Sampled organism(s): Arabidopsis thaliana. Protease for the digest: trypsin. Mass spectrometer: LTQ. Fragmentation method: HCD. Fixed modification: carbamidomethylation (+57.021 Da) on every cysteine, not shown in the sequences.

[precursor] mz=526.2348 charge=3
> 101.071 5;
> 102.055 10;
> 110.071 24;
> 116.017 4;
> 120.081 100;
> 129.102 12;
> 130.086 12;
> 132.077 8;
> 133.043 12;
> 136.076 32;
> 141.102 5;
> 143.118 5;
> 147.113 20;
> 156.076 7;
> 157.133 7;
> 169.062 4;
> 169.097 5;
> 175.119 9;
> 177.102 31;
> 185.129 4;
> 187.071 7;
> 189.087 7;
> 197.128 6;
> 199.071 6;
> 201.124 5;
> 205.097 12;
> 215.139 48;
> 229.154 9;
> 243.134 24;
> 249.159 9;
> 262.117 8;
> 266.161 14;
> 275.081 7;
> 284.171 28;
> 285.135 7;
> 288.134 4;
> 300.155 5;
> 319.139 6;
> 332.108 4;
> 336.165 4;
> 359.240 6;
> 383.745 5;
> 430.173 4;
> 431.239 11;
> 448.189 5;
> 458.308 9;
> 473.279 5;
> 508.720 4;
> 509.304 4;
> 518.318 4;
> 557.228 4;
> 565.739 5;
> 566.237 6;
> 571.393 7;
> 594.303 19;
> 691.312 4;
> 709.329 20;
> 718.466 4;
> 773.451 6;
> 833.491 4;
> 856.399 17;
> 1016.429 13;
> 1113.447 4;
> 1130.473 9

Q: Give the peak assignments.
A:
mz,ion
102.06,imm E
110.07,imm H
120.08,imm F
129.10,y1-H2O
130.09,y1-NH3
133.04,imm C(cam)
136.08,imm Y
147.11,y1
169.06,int EG-H2O
177.10,int GF-CO
187.07,int EG
205.10,int GF
215.14,a2
243.13,b2
262.12,int FN
266.16,y2-H2O
275.08,int NC
284.17,y2
285.14,int FH
300.16,b3
319.14,int GFN
431.24,y3
508.72,y7++
557.23,y8-NH3++
565.74,y8++
566.24,y8++ isotope
594.30,y4
709.33,y5
856.40,y6
1016.43,y7
1113.45,y8-NH3
1130.47,y8

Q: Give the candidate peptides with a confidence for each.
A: IEGFNCFDYFHK 0.99
Probable second peptide in the scan: DTDFLVLAR/2 at m/z 525.28, with y1 175.12, b3 332.11, y3 359.24, y4 458.31, y5 571.39, y7 833.49